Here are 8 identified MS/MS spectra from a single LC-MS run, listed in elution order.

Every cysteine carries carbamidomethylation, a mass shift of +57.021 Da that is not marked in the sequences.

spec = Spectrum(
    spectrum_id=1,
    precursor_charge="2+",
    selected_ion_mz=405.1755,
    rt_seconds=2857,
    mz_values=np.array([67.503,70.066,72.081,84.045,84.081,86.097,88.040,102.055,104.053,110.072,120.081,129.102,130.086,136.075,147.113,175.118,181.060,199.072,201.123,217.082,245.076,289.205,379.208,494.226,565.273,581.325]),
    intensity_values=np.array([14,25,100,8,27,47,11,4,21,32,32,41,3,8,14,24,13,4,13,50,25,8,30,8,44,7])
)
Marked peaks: y1 +R 175.118; y3 +GF 379.208; y5 +AD 565.273; b2 +DE 245.076; a1 88.040; a2 217.082; immonium E-H2O 84.045; immonium E 102.055; immonium F 120.081
Proposed peptide: DEADGFR, high
Chemical formula: C33H48N10O14
Species: Pseudomonas putida

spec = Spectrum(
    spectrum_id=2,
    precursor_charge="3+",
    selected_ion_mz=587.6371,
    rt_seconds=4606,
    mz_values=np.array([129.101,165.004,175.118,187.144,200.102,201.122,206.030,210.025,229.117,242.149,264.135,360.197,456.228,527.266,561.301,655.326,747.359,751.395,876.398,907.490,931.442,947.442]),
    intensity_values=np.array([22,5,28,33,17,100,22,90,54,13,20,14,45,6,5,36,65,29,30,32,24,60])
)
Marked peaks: y6 751.395; y8 +GV 907.490; b4 456.228; b5 +A 527.266; b5^2+ 264.135; b6 +Q 655.326; y1-H2O 129.101
Proposed peptide: RGQNAQAQGVYEQALK, high
Chemical formula: C74H121N25O25
Species: Pseudomonas putida

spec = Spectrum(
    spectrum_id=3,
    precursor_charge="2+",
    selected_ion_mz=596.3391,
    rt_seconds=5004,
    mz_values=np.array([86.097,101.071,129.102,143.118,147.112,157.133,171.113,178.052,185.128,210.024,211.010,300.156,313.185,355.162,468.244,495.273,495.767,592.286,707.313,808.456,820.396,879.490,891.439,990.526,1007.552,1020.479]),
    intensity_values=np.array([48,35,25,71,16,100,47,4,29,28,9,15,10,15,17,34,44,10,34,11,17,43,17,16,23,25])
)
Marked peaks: y1 +K 147.112; y7 808.456; y8 +A 879.490; y9 +Q 1007.552; b2 +AI 185.128; b3 +Q 313.185; y1-H2O 129.102; y9-NH3 990.526; y9-H2O^2+ 495.273; y9-NH3^2+ 495.767; a2 157.133; immonium L/I 86.097; immonium Q 101.071
Proposed peptide: AIQADGFKTLK, high
Chemical formula: C54H90N14O16
Species: Pseudomonas putida
Probably co-isolated: AVEALDTCVGR [z=2] - b2 171.113; b3 300.156; y5 592.286; y6 707.313; y7 820.396; y9 1020.479

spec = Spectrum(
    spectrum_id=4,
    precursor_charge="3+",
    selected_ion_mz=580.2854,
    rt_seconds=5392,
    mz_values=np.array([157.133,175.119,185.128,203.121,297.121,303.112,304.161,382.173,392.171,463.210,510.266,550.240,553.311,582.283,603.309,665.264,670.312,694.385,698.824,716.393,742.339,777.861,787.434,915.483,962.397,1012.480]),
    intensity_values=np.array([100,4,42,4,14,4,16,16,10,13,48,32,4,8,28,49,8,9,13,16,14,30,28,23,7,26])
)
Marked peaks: y3 +PHE 382.173; y8 1012.480; y11^2+ +PTE 670.312; y12^2+ +G 698.824; y13^2+ +S 742.339; y14^2+ +A 777.861; b2 +AI 185.128; a2 157.133
Proposed peptide: AIASGPTEPFRETPHE, high
Chemical formula: C76H115N21O26
Species: Pseudomonas putida
Probably co-isolated: MNGAAIAIDER [z=2] - y1 175.119; b3 303.112; y2 304.161; y5 603.309; y6 716.393; y9 915.483

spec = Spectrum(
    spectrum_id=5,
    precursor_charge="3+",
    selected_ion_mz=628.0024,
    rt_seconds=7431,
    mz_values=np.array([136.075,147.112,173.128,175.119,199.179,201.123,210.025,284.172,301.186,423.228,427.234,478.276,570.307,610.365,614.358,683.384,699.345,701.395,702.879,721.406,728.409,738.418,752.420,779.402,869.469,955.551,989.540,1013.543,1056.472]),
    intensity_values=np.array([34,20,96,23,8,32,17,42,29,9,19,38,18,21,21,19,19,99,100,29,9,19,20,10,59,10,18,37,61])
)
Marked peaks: y1 +K 147.112; y2 +H 284.172; y5 +NIV 610.365; y6 +Q 738.418; y7 +M 869.469; b5 614.358; b6 +S 701.395; b9 +PSQ 1013.543; y6-NH3 721.406; b6-H2O 683.384
Proposed peptide: KPQFLSPSQMQNIVHK, high
Chemical formula: C84H136N24O23S
Species: Pseudomonas putida

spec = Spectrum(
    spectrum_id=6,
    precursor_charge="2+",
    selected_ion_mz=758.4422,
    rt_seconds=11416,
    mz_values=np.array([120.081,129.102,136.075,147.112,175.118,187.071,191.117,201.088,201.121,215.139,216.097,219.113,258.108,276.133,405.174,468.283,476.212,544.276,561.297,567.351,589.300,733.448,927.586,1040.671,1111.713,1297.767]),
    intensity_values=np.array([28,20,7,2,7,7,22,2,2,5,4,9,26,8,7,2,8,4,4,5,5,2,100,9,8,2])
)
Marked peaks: y1 +K 147.112; y9 927.586; y10 +L 1040.671; y11 +A 1111.713; y13 +GE 1297.767; b2 +AF 219.113; b3 +G 276.133; b4 +E 405.174; b5 +A 476.212; b6 +L 589.300; y1-H2O 129.102; a2 191.117; GE internal 187.071; EA internal 201.088; LT internal 215.139; GEA internal 258.108; PLTGV internal 468.283; PLTGVV internal 567.351; immonium F 120.081
Proposed peptide: AFGEALPLTGVVLTK, high
Chemical formula: C71H118N16O20
Species: Pseudomonas putida

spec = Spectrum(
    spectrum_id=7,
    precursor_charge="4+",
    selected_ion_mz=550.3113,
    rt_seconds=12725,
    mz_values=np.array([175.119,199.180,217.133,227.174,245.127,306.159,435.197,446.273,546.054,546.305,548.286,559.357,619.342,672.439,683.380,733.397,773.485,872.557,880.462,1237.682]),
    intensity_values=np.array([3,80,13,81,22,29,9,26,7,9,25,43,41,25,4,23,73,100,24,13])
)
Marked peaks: y1 +R 175.119; y2 +M 306.159; y3 +E 435.197; y4 +L 548.286; y6 +GK 733.397; y7 +F 880.462; y10 +PFI 1237.682; y10^2+ 619.342; y11^2+ +K 683.380; precursor-NH3^4+ 546.054; IFGK internal 446.273; precursor-NH3^4+ isotope 546.305
Proposed peptide: KMALELFKPFIFGKLEMR, high
Chemical formula: C105H168N24O23S2
Species: Pseudomonas putida

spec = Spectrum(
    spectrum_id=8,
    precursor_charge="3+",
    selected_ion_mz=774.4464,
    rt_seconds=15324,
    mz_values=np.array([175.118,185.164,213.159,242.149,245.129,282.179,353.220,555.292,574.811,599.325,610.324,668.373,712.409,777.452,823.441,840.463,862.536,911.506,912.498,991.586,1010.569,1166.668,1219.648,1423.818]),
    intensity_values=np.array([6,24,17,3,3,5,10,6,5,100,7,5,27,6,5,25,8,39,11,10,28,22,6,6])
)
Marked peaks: y1 +R 175.118; y5 599.325; y6 +L 712.409; y7 +Q 840.463; y8 +A 911.506; y9 +V 1010.569; y11 +GV 1166.668; y14 +GSI 1423.818; b2 +IV 213.159; y7-NH3 823.441; b3-H2O 282.179; b4-H2O 353.220; b7-H2O 668.373; a2 185.164; QL internal 242.149; PF internal 245.129
Proposed peptide: IVSAPFAVLGSIGVVAQLPNVNR, high
Chemical formula: C106H177N29O29
Species: Pseudomonas putida

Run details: The analysed material came from Pseudomonas putida KT2440. Recorded for this sample: strain: PaW85 (KT2440 isogenic); material: whole cells; genotype: rluA deletion; medium: M9 glucose + casamino acids; time: mid-log phase. For digestion, trypsin was used. Recorded on LTQ Orbitrap XL.